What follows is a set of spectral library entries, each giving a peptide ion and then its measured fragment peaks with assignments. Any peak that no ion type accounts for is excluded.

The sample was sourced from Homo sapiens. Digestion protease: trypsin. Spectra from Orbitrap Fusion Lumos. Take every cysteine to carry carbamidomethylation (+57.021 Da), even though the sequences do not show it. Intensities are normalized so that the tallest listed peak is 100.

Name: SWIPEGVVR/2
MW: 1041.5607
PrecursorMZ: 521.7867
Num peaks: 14
175.119 4 y1
227.102 1 int(PE)
246.123 28 a2
274.118 68 b2
328.690 14 y6^2
383.192 2 int(PEGV)
385.232 2 y7^2
387.204 2 b3
430.277 8 y4
559.319 4 y5
638.362 2 y6-H2O
639.350 3 y6-NH3
656.372 100 y6
769.455 19 y7
Match probability: 99%